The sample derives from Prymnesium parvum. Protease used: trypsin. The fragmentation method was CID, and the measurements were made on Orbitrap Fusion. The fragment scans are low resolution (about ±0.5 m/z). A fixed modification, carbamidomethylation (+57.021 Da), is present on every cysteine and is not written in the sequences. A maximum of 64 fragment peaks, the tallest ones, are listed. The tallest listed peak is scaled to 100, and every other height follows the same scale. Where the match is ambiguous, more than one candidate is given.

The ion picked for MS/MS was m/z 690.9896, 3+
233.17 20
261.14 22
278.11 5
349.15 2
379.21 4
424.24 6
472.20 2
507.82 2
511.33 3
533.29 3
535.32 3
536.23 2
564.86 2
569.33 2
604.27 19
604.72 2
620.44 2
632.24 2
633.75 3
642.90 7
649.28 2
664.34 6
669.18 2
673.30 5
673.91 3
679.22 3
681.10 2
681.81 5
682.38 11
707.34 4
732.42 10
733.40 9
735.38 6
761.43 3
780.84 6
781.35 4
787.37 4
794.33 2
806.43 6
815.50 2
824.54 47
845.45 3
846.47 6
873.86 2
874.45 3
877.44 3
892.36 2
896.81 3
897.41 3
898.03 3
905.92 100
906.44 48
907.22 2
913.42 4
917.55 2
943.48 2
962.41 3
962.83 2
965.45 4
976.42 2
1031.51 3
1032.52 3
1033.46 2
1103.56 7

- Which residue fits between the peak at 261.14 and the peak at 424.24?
  Subtraction gives 163.10, which matches the residue mass of tyrosine (Y) (163.06).

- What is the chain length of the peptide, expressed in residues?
  Number of residues: 19.

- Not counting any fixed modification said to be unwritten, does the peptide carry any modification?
  Yep: oxidation on M5.

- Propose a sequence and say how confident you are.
  1. FLYSM(ox)EGVNHAAAMTGEVK, 0.99

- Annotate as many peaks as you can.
  y17^2 = 905.92, y16^2 = 824.54, b2 = 261.14, a2 = 233.17, y17^3 = 604.27, y13^2 = 642.90, y6 = 664.34, y7 = 735.38, y8 = 806.43, b3 = 424.24, y15^2 = 780.84, y14^2 = 707.34, b17^2 = 913.42, b6 = 787.37, b4 = 511.33, y9 = 877.44, y5 = 533.29, y18^2 = 962.41, b8 = 943.48

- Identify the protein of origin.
  Ribulose bisphosphate carboxylase large chain (rbcL, Q9GFX2), residues 193 to 211.

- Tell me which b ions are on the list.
  b2, b3, b4, b6, b8 and b17.

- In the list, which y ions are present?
  y5, y6, y7, y8, y9, y13, y14, y15, y16, y17 and y18.